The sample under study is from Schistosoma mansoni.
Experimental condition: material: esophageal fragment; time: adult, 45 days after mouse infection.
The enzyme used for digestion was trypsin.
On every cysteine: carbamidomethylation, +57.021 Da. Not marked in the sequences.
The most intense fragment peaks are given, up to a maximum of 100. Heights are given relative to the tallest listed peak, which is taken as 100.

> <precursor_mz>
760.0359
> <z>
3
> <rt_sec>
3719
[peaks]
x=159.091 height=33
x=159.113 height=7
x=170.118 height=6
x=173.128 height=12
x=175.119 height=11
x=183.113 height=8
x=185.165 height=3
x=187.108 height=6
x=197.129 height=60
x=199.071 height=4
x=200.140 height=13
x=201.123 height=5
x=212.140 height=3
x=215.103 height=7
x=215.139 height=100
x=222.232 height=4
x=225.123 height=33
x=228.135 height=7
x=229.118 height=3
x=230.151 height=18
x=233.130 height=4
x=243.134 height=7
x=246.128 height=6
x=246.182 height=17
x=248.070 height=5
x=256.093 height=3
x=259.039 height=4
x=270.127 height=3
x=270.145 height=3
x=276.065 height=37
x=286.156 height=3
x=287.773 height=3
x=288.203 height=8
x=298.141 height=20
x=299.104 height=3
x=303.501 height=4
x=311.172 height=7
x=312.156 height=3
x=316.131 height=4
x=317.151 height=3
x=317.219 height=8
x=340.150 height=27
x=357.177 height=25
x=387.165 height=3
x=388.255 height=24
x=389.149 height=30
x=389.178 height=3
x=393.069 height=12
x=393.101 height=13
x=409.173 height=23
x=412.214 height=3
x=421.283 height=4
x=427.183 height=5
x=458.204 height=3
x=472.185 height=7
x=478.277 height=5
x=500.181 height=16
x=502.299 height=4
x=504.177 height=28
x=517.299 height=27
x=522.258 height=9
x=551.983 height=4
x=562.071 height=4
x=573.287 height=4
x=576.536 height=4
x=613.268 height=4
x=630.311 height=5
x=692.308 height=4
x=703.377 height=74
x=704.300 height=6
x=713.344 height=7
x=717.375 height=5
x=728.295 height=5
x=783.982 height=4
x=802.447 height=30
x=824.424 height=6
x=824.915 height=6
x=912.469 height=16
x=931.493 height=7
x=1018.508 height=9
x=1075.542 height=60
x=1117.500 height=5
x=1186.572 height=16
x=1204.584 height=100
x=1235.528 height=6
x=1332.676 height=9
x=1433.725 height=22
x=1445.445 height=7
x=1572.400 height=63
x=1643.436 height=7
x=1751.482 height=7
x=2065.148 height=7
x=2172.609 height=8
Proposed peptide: EIDCLDVTKEGSEVWEAAVK (prob. 99%)
Molecular formula: C98H156N24O36S
Explained intensity: 63%
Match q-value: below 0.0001
Neutral mass: 2277.086 Da
Order taken from the database: E1-I2, D3-L5, D6-V7, G11-S12, V19-K20
Annotation:
246.182 y2
317.219 y3
159.113 y3++
388.255 y4
517.299 y5
703.377 y6
802.447 y7
931.493 y8
1075.542 y10
1204.584 y11
1332.676 y12
1433.725 y13
717.375 y13++
824.424 y15++
243.134 b2
1186.572 y11-H2O
225.123 b2-H2O
340.150 b3-H2O
500.181 b4-H2O
613.268 b5-H2O
728.295 b6-H2O
215.139 a2
173.128 internal VT-CO
183.113 internal VT-H2O
187.108 internal DV-CO
201.123 internal VT
212.140 internal TK-H2O
215.103 internal DV
229.118 internal ID
230.151 internal TK
248.070 internal DC-CO
276.065 internal DC
286.156 internal VW
316.131 internal WE
387.165 internal WEA
389.149 internal IDC
458.204 internal WEAA
504.177 internal DCLD
159.091 imm W